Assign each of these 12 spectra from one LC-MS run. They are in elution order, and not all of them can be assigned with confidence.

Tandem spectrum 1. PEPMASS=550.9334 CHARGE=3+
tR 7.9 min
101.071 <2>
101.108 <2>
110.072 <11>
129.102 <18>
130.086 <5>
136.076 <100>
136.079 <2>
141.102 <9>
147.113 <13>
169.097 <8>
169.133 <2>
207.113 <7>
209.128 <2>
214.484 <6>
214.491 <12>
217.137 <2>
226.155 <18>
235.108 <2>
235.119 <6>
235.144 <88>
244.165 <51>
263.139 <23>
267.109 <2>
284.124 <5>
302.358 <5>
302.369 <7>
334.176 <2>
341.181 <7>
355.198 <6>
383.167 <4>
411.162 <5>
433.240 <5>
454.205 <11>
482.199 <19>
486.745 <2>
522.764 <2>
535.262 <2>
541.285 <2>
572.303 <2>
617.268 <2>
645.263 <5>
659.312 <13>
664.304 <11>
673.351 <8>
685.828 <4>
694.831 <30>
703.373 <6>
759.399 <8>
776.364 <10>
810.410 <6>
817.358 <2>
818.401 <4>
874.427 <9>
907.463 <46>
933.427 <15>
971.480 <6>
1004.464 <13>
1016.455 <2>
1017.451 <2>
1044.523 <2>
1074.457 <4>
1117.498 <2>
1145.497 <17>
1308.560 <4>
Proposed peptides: {"VYAGSEHPHTAQQ(+0.98)PK": "tentative", "VYAGSEHPHTAQ(+0.98)QPK": "tentative"}
The peaks do not settle the modification site.
Measured neutral mass: 1649.778 Da
Identified fragments under the best match:
imm Y: 136.076
a_2: 235.144
y_2: 244.165
y_8: 907.463
y_13++: 694.831
b_2: 263.139
y_1-H2O: 129.102
y_2-H2O: 226.155
y_12++: 659.312
y_1: 147.113
imm H: 110.072
internal PHTAQQ(+0.98): 664.304
y_14++: 776.364
y_6: 673.351
internal YA-CO: 207.113
internal HP: 235.119
y_3-H2O: 355.198
y_7: 810.410
y_1-NH3: 130.086
internal GSEH: 411.162
y_13-H2O++: 685.828
imm Q: 101.071
y_9: 1044.523
y_5: 572.303
internal EH: 267.109
internal YA: 235.108
y_9++: 522.764
imm K: 101.108
internal PHTAQ: 535.262
b_3: 334.176

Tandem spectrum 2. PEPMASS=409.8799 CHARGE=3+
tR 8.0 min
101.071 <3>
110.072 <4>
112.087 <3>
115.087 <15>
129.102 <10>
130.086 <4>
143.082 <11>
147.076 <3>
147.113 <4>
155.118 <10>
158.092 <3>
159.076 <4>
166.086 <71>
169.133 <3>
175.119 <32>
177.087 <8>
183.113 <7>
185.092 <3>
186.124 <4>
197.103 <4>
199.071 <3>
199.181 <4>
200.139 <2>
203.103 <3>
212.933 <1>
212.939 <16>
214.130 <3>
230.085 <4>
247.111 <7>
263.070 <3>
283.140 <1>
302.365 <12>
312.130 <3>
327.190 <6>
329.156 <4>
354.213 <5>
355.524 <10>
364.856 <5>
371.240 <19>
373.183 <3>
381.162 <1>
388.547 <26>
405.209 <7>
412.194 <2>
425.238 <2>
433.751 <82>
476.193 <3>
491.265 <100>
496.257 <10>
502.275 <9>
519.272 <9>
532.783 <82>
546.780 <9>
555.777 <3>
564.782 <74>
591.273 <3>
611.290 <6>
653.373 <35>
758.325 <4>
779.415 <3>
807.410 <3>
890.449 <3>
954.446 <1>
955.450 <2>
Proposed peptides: {"VM(+15.99)DGRPGQPVR": "firm"}
Molecular formula: C50H86N18O16S
Calculated mass: 1226.6190 Da
Matched intensity: 64%
Bonds covered: 7 of 10
Measured neutral mass: 1226.618 Da
Identified fragments:
y_9++: 491.265
y_8++: 433.751
y_10-CH4SO++: 532.783
y_10++: 564.782
y_6: 653.373
y_1: 175.119
precursor-CH4SO+++: 388.547
y_3: 371.240
b_2: 247.111
b_2-CH4SO: 183.113
y_6++: 327.190
y_3-NH3: 354.213
internal DGR: 329.156
y_3++: 186.124
internal M(+15.99)D: 263.070
imm R-NH3: 112.087
y_10-H2O++: 555.777
b_9-CH4SO: 890.449
imm Q: 101.071
y_1-NH3: 158.092
internal GR: 214.130
internal M(+15.99)DGR: 476.193
y_8-NH3++: 425.238
internal PGQ: 283.140
b_9: 954.446

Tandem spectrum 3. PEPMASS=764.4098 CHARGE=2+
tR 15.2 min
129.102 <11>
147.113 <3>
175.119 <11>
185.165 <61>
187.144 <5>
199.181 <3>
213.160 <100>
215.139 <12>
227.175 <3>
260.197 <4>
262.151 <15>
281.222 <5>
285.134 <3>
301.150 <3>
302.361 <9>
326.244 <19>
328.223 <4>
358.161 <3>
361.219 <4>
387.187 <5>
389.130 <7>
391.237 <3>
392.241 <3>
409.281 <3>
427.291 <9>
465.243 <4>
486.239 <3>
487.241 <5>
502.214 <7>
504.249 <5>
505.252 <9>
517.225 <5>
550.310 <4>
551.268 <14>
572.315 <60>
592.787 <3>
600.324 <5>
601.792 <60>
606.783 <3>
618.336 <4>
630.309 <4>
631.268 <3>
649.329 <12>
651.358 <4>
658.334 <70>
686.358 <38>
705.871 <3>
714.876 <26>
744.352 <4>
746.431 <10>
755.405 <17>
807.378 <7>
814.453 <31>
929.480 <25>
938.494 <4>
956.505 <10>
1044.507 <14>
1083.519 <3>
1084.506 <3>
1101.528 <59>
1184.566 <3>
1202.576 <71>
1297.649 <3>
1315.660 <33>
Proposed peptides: {"VLLTGDDKNPNVSR": "firm"}
Molecular formula: C64H110N20O23
Calculated mass: 1526.8053 Da
Matched intensity: 87%
Bonds covered: 12 of 13
Measured neutral mass: 1526.805 Da
Identified fragments:
b_2: 213.160
y_11: 1202.576
y_12++: 658.334
a_2: 185.165
y_11++: 601.792
y_5: 572.315
y_10: 1101.528
y_6: 686.358
y_12: 1315.660
y_7: 814.453
y_13++: 714.876
y_8: 929.480
b_3: 326.244
precursor-H2O++: 755.405
y_2: 262.151
y_10++: 551.268
y_9: 1044.507
internal LT: 215.139
y_12-H2O++: 649.329
y_1: 175.119
b_9: 956.505
b_4: 427.291
internal TGDD: 389.130
internal LTGD: 387.187
internal LT-CO: 187.144
y_8++: 465.243
b_9-H2O: 938.494
y_3: 361.219
internal LLT: 328.223
internal NVS: 301.150
internal LL-CO: 199.181
y_13-H2O++: 705.871
y_11-H2O: 1184.566
y_11-H2O++: 592.787
internal LL: 227.175
y_10-H2O: 1083.519
b_4-H2O: 409.281
y_12-H2O: 1297.649
y_10-NH3: 1084.506

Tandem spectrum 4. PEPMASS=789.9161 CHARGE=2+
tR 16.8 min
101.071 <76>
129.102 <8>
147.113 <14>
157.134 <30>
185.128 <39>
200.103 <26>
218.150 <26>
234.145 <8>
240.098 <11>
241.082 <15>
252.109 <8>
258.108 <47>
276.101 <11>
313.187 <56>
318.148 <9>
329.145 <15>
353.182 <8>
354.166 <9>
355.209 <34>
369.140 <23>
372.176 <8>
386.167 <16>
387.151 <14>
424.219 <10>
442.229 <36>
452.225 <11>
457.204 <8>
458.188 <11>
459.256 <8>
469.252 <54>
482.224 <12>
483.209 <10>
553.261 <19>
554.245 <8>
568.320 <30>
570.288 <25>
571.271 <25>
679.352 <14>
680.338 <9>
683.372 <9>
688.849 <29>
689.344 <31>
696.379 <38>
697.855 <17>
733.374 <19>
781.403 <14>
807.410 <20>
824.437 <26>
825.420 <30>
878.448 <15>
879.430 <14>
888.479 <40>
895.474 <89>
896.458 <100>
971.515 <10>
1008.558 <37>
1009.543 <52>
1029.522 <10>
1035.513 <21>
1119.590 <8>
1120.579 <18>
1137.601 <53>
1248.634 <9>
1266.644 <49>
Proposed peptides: {"LAQEQIAQ(+0.98)QVNHAK": "fair", "LAQEQ(+0.98)IAQQVNHAK": "speculative"}
The peaks do not settle the modification site.
Measured neutral mass: 1577.818 Da
Identified fragments under the best match:
y_8: 896.458
imm Q: 101.071
b_3: 313.187
y_4: 469.252
y_10: 1137.601
y_9: 1009.543
y_11: 1266.644
internal QE: 258.108
b_2: 185.128
y_6: 696.379
b_4: 442.229
y_3: 355.209
y_12-NH3++: 689.344
a_2: 157.134
y_7: 825.420
y_5: 568.320
y_12-H2O++: 688.849
y_2: 218.150
internal AQ: 200.103
b_5: 570.288
b_5-NH3: 553.261
y_13++: 733.374
y_10-NH3: 1120.579
y_12++: 697.855
internal QEQ: 386.167
internal AQE: 329.145
y_1: 147.113
precursor-NH3++: 781.403
y_6-NH3: 679.352
y_8-NH3: 879.430
y_4-NH3: 452.225
internal QE-H2O: 240.098
b_4-H2O: 424.219
b_6: 683.372
y_11-H2O: 1248.634
y_1-H2O: 129.102
internal NH: 252.109
internal AQEQ: 457.204

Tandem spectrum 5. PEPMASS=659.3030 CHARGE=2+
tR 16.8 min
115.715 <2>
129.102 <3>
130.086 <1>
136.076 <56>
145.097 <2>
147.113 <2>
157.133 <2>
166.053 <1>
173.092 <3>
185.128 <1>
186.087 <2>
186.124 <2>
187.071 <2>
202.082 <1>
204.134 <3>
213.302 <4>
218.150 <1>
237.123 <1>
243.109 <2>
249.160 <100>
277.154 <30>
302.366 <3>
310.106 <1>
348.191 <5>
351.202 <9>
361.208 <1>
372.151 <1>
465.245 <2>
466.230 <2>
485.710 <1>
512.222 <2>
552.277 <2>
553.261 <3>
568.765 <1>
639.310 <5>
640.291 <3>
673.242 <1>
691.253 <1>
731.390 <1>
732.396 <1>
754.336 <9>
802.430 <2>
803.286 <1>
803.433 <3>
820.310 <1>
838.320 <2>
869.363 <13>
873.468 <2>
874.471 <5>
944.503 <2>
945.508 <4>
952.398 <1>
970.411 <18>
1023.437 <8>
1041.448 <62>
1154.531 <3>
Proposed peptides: {"YIATDN(+0.98)SSNFGK": "tentative", "YLATDN(+0.98)SSNFGK": "tentative", "YIATDNSSN(+0.98)FGK": "speculative"}
Measured neutral mass: 1316.591 Da
Identified fragments under the best match:
a_2: 249.160
y_10: 1041.448
imm Y: 136.076
b_2: 277.154
y_9: 970.411
y_8: 869.363
y_7: 754.336
y_3: 351.202
y_10-H2O: 1023.437
y_6: 639.310
b_3: 348.191
y_2: 204.134
internal AT: 173.092
y_11: 1154.531
y_1-H2O: 129.102
y_4: 465.245
y_10-H2O++: 512.222
y_1: 147.113
internal AT-CO: 145.097
y_5: 552.277
internal IA-CO: 157.133
y_2-H2O: 186.124
internal IA: 185.128
y_9-H2O: 952.398
y_1-NH3: 130.086
internal SN: 202.082
y_11-H2O++: 568.765
y_9++: 485.710

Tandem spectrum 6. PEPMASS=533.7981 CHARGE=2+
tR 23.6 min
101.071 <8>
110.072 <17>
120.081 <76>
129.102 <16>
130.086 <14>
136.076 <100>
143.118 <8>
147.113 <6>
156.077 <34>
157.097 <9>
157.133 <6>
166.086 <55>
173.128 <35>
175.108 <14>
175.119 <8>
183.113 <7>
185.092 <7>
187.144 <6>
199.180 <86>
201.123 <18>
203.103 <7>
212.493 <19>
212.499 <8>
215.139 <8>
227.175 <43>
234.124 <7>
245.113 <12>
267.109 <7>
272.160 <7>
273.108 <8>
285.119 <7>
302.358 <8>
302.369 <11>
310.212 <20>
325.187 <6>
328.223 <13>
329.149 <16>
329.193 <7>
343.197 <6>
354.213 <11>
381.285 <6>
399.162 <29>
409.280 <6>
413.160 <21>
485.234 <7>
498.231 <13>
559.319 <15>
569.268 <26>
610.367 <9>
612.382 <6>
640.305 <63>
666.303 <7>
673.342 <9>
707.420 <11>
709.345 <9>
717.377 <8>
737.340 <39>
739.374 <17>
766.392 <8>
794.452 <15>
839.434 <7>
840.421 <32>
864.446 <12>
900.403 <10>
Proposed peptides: {"LLTVAAVNEH": "firm"}
Molecular formula: C47H79N13O15
Calculated mass: 1065.5819 Da
Matched intensity: 37%
Bonds covered: 8 of 9
Measured neutral mass: 1065.582 Da
Identified fragments:
a_2: 199.180
y_6: 640.305
b_2: 227.175
y_1: 156.077
y_8: 840.421
y_3: 399.162
y_5: 569.268
b_3-H2O: 310.212
imm H: 110.072
y_7: 739.374
b_3: 328.223
y_4: 498.231
y_2-H2O: 267.109
internal TVA: 272.160
y_2: 285.119
internal TVAA: 343.197
b_4-H2O: 409.280

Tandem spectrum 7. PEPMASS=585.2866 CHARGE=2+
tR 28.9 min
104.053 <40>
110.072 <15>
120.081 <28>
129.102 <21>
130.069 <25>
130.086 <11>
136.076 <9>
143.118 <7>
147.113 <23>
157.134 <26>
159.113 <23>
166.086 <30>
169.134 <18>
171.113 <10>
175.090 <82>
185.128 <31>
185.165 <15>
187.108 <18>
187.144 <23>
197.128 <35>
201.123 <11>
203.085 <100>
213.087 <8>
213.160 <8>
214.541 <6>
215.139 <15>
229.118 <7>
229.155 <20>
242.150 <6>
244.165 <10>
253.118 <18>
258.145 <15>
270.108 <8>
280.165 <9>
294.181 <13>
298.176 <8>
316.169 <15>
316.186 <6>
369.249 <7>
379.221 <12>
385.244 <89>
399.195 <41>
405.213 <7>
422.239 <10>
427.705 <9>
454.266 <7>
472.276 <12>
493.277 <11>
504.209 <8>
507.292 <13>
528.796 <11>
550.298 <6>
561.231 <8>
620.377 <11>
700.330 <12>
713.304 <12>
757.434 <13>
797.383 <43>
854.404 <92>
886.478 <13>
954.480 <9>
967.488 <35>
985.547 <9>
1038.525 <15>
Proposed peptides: {"MALGPDYQFK": "firm"}
Molecular formula: C54H80N12O15S
Calculated mass: 1168.5587 Da
Matched intensity: 55%
Bonds covered: 8 of 9
Measured neutral mass: 1168.559 Da
Identified fragments:
b_2: 203.085
y_7: 854.404
a_2: 175.090
y_6: 797.383
y_6++: 399.195
imm M: 104.053
y_8: 967.488
internal AL: 185.128
imm F: 120.081
internal AL-CO: 157.134
y_1: 147.113
y_1-H2O: 129.102
y_9: 1038.525
b_3: 316.169
y_2: 294.181
y_5: 700.330
y_1-NH3: 130.086
internal LG: 171.113
y_3: 422.239
imm Y: 136.076
y_7++: 427.705
internal GPD: 270.108
internal PDYQ: 504.209
internal PD: 213.087
internal LG-CO: 143.118
y_3-NH3: 405.213
internal ALG: 242.150

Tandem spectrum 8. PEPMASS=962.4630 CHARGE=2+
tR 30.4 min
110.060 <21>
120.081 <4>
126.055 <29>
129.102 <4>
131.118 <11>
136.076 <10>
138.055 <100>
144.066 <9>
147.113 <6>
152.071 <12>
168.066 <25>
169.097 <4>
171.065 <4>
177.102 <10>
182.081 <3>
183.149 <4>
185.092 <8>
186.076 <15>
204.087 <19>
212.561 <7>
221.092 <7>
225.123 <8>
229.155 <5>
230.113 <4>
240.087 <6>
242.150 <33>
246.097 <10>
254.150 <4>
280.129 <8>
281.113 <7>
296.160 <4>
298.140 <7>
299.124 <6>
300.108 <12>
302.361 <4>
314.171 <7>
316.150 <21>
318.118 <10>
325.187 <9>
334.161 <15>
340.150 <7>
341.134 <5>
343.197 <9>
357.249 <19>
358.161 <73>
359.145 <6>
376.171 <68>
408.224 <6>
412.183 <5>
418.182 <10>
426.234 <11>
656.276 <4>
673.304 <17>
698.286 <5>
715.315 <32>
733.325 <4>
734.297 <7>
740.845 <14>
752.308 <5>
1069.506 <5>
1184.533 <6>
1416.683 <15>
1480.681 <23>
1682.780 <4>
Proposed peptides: {"LQTTPAQDYQM(+15.99)E(+14.02)MPIK": "speculative", "LQTTPAQDYQME(+14.02)M(+15.99)PIK": "speculative"}
The peaks do not settle the modification site.
Measured neutral mass: 1922.911 Da
Identified fragments under the best match:
b_2: 242.150
y_12: 1480.681
y_3: 357.249
y_12-CH4SO: 1416.683
y_12++: 740.845
b_4-H2O: 426.234
imm Y: 136.076
b_3: 343.197
b_3-H2O: 325.187
b_2-NH3: 225.123
y_9: 1184.533
y_1: 147.113
y_8: 1069.506
y_1-H2O: 129.102
y_14: 1682.780

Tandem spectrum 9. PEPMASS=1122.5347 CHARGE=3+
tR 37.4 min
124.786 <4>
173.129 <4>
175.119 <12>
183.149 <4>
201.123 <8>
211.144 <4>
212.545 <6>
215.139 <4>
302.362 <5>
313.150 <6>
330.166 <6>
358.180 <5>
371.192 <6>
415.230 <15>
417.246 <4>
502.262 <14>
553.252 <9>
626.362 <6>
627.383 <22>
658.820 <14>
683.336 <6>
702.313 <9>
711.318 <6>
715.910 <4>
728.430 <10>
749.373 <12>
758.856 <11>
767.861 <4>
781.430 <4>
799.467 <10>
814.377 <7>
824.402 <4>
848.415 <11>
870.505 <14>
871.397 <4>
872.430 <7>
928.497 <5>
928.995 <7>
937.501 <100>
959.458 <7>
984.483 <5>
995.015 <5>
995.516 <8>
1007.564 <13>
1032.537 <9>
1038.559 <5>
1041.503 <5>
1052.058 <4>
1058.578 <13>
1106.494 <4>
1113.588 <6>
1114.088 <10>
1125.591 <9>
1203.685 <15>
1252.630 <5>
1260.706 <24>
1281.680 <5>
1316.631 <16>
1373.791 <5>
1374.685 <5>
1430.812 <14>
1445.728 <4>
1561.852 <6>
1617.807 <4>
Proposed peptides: {"SLEVADADGHNPQSLLVSSEPIM(+15.99)SPSWSPNGK": "good"}
Molecular formula: C144H225N39O52S
Calculated mass: 3364.5882 Da
Matched intensity: 24%
Bonds covered: 11 of 31
Measured neutral mass: 3364.582 Da
Identified fragments:
y_12: 1316.631
y_4: 415.230
y_5: 502.262
y_12++: 658.820
b_15-H2O++: 758.856
b_14-H2O++: 702.313
b_2: 201.123
y_9: 959.458
y_8: 872.430
internal PQS: 313.150
b_3: 330.166
b_14++: 711.318
y_12-CH4SO: 1252.630
internal PIM(+15.99): 358.180
b_16++: 824.402
a_2: 173.129
y_10: 1106.494
b_15++: 767.861

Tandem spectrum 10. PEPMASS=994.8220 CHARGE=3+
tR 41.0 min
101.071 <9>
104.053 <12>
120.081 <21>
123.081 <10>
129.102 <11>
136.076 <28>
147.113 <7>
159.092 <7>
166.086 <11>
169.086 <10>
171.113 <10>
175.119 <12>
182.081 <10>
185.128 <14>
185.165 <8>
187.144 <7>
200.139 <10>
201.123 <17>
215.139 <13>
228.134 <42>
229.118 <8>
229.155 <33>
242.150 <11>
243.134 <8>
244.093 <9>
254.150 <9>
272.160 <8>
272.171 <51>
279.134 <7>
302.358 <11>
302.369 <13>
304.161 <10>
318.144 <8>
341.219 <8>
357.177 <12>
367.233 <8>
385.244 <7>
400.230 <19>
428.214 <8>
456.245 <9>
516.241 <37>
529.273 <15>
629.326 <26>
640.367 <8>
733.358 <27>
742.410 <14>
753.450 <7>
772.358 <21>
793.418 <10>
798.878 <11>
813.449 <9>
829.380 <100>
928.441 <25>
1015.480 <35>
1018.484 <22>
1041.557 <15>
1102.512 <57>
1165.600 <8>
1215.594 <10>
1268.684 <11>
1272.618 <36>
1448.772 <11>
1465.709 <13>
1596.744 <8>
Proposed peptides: {"LASLINTHEWNGEMIGLSSVGNEEQPR with an M+1 precursor": "firm"}
Molecular formula: C127H201N37O44S
Calculated mass: 2980.4349 Da
Matched intensity: 58%
Bonds covered: 17 of 26
Measured neutral mass: 2981.444 Da (M+1 peak)
Identified fragments:
y_7: 829.380
y_10: 1102.512
y_2: 272.171
internal IN: 228.134
y_12: 1272.618
y_9: 1015.480
b_13++: 733.358
y_8: 928.441
y_6: 772.358
y_3: 400.230
internal SL: 201.123
y_4: 529.273
b_2: 185.128
b_13: 1465.709
y_1: 175.119
imm M: 104.053
b_14++: 798.878
internal IG: 171.113
y_11: 1215.594
internal IN-CO: 200.139
b_3-H2O: 254.150
imm Q: 101.071
internal NE: 244.093
b_10: 1165.600
b_14: 1596.744
b_3: 272.160
b_4-H2O: 367.233
internal LIN: 341.219
imm W: 159.092
b_4: 385.244

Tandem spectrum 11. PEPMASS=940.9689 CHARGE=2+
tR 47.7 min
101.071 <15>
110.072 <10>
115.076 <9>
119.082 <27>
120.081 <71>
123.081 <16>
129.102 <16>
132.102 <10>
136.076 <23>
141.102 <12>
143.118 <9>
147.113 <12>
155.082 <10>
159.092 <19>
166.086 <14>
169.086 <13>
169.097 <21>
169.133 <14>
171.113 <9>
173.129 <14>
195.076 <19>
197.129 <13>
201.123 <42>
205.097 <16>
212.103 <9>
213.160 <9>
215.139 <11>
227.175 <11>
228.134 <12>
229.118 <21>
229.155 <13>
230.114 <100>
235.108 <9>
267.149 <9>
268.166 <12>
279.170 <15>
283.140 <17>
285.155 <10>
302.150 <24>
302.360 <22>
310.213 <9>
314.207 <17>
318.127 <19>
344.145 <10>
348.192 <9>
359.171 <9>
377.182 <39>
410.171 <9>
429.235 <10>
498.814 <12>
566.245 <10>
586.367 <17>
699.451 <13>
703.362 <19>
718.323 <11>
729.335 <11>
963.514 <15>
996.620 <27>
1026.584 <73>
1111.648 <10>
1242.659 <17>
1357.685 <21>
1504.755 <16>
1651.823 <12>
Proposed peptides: {"TQFFDSEPLLNE(+14.02)ALDK": "speculative"}
Measured neutral mass: 1879.923 Da
Identified fragments:
b_2: 230.114
y_9: 1026.584
imm F: 120.081
b_3: 377.182
y_12: 1357.685
y_6: 703.362
y_11: 1242.659
y_1-H2O: 129.102
y_13: 1504.755
imm Q: 101.071
y_14: 1651.823
y_1: 147.113
y_4-NH3: 429.235
internal FFD: 410.171
b_2-H2O: 212.103
b_3-H2O: 359.171

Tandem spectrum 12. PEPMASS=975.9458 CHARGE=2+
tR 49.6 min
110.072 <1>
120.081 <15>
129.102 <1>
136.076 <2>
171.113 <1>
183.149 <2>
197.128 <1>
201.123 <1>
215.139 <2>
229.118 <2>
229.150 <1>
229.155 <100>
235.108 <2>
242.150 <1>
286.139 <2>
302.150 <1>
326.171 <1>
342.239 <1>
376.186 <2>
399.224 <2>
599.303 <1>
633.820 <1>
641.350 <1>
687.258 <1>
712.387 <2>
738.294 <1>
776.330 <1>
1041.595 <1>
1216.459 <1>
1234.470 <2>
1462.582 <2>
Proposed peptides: {"ITESTDEGDDNGIDFIPL": "good"}
Molecular formula: C83H127N19O35
Calculated mass: 1949.8742 Da
Matched intensity: 86%
Bonds covered: 6 of 17
Measured neutral mass: 1949.877 Da
Identified fragments:
y_2: 229.155
imm F: 120.081
internal IDF: 376.186
internal GID: 286.139
b_14: 1462.582
internal ID: 229.118
b_2: 215.139
b_12: 1234.470
b_2-H2O: 197.128
b_3-H2O: 326.171
internal ID-CO: 201.123
y_3: 342.239
b_7: 776.330
b_12-H2O: 1216.459
internal GI: 171.113

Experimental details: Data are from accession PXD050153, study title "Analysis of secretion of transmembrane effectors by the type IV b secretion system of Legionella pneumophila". The specimen is from Legionella pneumophila. Proteolysis was carried out with trypsin. The peptide ions were fragmented by HCD; the mass spectrometer was Q Exactive.